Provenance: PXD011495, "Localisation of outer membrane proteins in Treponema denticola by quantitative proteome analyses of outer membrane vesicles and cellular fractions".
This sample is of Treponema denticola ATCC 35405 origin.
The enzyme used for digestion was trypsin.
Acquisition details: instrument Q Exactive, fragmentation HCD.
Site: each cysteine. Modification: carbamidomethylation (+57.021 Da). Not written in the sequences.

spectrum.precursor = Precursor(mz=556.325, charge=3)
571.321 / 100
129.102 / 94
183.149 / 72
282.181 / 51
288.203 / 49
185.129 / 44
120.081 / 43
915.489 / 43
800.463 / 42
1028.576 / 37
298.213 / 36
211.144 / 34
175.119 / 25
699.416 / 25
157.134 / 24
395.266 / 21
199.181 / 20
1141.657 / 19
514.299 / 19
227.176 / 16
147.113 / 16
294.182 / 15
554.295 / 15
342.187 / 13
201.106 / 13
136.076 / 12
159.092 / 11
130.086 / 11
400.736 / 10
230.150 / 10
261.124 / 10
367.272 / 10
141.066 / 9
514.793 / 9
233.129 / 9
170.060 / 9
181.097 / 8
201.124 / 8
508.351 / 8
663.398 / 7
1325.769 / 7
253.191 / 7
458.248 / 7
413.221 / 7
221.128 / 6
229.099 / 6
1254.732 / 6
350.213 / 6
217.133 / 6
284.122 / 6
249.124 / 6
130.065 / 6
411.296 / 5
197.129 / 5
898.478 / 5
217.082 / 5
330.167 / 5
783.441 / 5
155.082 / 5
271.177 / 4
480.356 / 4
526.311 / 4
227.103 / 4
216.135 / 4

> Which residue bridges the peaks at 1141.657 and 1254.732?
Between the peaks lies a gap of 113.075, matching leucine or isoleucine (L/I), for which the residue mass is 113.084.

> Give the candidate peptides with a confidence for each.
MPIALLLDTKGPEIR, probability 0.99

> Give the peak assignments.
- y1, 175.119
- y2, 288.203
- y4, 514.299
- y5, 571.321
- y6, 699.416
- y6^2, 350.213
- y7, 800.463
- y7^2, 400.736
- y8, 915.489
- y8^2, 458.248
- y9, 1028.576
- y9^2, 514.793
- y10, 1141.657
- y11, 1254.732
- y12, 1325.769
- y12^2, 663.398
- b2, 229.099
- b3, 342.187
- b4, 413.221
- b5, 526.311
- y2-NH3, 271.177
- y5-NH3, 554.295
- y7-NH3, 783.441
- a2, 201.106
- internal GP, 155.082
- internal IA-CO, 157.134
- internal PI-CO, 183.149
- internal IA, 185.129
- internal LL-CO, 199.181
- internal PI, 211.144
- internal DT, 217.082
- internal PE, 227.103
- internal LL, 227.176
- internal TK, 230.150
- internal PIA, 282.181
- internal GPE, 284.122
- internal IAL, 298.213
- internal LDT, 330.167
- internal PIAL, 395.266
- internal IALL, 411.296
- internal PIALL, 508.351

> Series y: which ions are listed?
y1, y2, y4, y5, y6, y7, y8, y9, y10, y11 and y12.

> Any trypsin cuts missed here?
1; cleavage was missed after K10.

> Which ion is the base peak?
Peak m/z 571.321 -> y5: the last 5 residues (GPEIR), charge 1+.